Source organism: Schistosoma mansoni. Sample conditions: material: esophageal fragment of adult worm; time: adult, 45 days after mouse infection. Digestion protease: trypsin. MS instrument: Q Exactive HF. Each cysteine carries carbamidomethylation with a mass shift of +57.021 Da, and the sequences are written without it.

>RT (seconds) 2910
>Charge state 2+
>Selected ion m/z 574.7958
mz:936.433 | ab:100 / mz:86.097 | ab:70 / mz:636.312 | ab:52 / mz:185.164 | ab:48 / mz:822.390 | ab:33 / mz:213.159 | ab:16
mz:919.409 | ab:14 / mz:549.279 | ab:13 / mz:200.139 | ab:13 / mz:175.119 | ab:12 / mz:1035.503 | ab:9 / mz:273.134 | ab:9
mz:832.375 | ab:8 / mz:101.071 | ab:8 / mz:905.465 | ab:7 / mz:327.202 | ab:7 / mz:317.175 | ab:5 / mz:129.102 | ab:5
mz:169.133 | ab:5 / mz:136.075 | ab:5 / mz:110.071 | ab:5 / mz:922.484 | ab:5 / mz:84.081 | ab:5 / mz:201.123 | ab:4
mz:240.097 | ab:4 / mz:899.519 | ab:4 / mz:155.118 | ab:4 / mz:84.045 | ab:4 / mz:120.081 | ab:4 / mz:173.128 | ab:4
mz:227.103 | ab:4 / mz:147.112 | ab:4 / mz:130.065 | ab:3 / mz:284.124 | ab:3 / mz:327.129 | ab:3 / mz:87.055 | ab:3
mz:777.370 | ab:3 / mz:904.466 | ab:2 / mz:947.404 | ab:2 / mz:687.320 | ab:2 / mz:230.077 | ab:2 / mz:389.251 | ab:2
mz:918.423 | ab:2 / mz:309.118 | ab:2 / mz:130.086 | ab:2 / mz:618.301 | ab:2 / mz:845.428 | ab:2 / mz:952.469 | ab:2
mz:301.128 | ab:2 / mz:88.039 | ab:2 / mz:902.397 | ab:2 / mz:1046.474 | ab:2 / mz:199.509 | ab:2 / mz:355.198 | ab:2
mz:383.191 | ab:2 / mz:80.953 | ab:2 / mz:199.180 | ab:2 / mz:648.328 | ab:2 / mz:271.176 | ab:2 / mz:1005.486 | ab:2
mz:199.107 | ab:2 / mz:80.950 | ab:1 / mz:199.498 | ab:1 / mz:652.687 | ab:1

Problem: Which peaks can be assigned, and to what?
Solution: {"y1 +R": 175.119, "y3 +TL": 389.251, "y4 +C": 549.279, "y5 +S": 636.312, "y6 +W": 822.390, "y7 +N": 936.433, "y8 +V": 1035.503, "b2 +LV": 213.159, "b3 +N": 327.202, "y2-NH3": 271.176, "y5-H2O": 618.301, "y7-H2O": 918.423, "y7-NH3": 919.409, "a2": 185.164, "int. NW-CO": 273.134, "int. NW": 301.128, "Imm-L/I": 86.097, "Imm-N": 87.055}

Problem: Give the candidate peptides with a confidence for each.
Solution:
#1 LVNWSCTLR - 99%

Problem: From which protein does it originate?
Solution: Valine--tRNA ligase (A0A3Q0KJL0), residues 242 to 250.

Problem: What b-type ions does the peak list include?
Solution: b2 and b3.

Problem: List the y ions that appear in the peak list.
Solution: y1, y3, y4, y5, y6, y7 and y8.

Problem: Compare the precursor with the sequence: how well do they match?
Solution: The calculated m/z equals 574.7977; accordingly, the error equals -3.3 ppm.